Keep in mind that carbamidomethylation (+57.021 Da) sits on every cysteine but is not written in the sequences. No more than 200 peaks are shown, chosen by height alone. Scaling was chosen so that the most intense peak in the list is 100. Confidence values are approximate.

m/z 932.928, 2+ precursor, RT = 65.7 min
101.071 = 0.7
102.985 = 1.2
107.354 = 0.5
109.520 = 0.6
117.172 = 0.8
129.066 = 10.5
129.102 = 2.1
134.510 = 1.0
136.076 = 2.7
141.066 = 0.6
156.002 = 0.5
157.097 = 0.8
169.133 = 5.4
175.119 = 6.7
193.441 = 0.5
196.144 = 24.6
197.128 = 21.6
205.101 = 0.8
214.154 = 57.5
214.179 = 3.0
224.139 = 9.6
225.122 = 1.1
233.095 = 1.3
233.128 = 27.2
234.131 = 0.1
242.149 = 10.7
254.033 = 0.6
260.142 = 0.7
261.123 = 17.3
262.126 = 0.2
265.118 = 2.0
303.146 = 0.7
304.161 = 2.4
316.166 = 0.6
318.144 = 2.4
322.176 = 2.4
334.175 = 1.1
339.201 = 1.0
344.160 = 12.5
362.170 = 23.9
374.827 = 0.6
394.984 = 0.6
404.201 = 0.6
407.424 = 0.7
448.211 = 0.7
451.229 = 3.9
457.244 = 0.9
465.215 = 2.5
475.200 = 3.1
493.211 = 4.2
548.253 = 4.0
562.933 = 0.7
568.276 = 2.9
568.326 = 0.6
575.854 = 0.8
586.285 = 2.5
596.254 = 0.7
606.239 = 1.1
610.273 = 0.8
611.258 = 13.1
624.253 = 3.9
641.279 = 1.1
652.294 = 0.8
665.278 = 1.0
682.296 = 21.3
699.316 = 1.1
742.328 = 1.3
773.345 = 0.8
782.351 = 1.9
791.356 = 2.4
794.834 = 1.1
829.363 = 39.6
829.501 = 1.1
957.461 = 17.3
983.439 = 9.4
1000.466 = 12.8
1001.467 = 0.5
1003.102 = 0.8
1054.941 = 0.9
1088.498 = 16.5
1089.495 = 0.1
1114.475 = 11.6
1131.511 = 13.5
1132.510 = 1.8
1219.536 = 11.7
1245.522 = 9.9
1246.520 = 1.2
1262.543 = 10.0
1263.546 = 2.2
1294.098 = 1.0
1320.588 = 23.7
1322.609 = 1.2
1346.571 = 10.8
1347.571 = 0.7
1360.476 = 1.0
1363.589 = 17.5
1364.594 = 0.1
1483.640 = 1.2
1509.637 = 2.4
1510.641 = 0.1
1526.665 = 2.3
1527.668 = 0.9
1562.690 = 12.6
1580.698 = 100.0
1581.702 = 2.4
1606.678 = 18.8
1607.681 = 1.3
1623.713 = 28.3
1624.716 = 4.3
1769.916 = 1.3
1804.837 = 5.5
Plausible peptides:
1. QIPYTMMK(carb)FACFER: 90%
Modified residues: carbamylation on K8
Formula: C83H125N21O22S3
Share of listed intensity explained: 58%
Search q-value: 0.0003
Taxon: Mus musculus
Measured neutral mass: 1863.841 Da
Fragment matches: 175.119 y1, 304.161 y2, 451.229 y3, 611.258 y4, 682.296 y5, 829.363 y6, 1000.466 y7, 1131.511 y8, 1262.543 y9, 1363.589 y10, 1526.665 y11, 1623.713 y12, 242.149 b2, 339.201 b3, 983.439 y7-NH3, 1114.475 y8-NH3, 1245.522 y9-NH3, 1346.571 y10-NH3, 1509.637 y11-NH3, 1606.678 y12-NH3, 224.139 b2-H2O, 225.122 b2-NH3, 322.176 b3-NH3, 586.285 b5-NH3, 101.071 a1, 214.154 a2, 205.101 internal TM-CO, 233.095 internal TM, 233.128 internal PY-CO, 261.123 internal PY, 265.118 internal YT, 303.146 internal MK(carb), 344.160 internal PYT-H2O, 362.170 internal PYT, 493.211 internal PYTM, 624.253 internal PYTMM, 136.076 imm(Y), 234.131 internal PY-CO iso1, 262.126 internal PY iso1, 1001.467 y7 iso1, 1132.510 y8 iso1, 1246.520 y9-NH3 iso1, 1263.546 y9 iso1, 1347.571 y10-NH3 iso1, 1364.594 y10 iso1, 1510.641 y11-NH3 iso1, 1527.668 y11 iso1, 1607.681 y12-NH3 iso1, 1624.716 y12 iso1

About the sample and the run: Species: Mus musculus. The study asks how reduced PABPN1 levels cause muscle wasting by comparing proteome and acetylome of mouse muscles expressing shRNA against PABPN1 with control muscles. Acetylated peptides were enriched with anti-acetyl-lysine beads and analysed alongside total proteomes. Sample conditions: genotype: PABPN1 knockdown (shRNA); extract: acetyl-lysine peptide enrichment. Digestion of the proteins employed trypsin. Note that the instrument was Q Exactive.